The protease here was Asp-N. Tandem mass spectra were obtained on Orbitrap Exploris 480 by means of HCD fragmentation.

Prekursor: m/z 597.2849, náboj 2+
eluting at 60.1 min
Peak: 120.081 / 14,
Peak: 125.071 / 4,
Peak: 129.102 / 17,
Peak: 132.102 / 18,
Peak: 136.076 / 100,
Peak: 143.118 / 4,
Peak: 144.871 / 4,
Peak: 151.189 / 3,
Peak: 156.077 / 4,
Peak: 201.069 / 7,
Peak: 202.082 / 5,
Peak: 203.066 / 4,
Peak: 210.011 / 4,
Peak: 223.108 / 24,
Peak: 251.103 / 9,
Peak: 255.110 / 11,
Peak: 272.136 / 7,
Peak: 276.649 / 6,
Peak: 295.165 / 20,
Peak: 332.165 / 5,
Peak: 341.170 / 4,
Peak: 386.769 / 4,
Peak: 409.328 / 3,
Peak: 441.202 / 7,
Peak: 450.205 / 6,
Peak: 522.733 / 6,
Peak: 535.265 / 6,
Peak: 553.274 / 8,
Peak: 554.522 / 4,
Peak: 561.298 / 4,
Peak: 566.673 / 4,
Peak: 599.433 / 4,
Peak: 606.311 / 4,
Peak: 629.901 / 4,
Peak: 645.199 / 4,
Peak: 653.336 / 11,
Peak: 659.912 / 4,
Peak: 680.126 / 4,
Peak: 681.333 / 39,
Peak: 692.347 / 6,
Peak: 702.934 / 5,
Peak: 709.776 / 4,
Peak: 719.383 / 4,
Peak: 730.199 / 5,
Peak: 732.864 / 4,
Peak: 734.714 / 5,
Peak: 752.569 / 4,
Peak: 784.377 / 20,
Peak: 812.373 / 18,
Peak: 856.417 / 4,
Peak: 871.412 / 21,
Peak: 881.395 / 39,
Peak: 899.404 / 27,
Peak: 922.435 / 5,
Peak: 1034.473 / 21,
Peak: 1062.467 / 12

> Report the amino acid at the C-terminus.
Leucine or isoleucine, written L/I.

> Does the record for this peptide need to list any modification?
The answer is no.

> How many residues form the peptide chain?
The peptide is 10 residues long.

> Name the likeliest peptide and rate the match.
DRPPSQMSYL
Match probability: 99%

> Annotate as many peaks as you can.
y1 132.102
Y immonium 136.076
internal SY-CO 223.108
internal SY 251.103
b2-NH3 255.110
b2 272.136
y2 295.165
b6-H2O++ 332.165
b6++ 341.170
b8-H2O++ 441.202
b8++ 450.205
b9-H2O++ 522.733
b5-H2O 535.265
b5 553.274
a6 653.336
b6 681.333
a7 784.377
b7 812.373
a8 871.412
b8-H2O 881.395
b8 899.404
y8 922.435
a9 1034.473
b9 1062.467

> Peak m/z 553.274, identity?
The signal at m/z 553.274 corresponds to b5, namely the first 5 residues (DRPPS), charge 1+.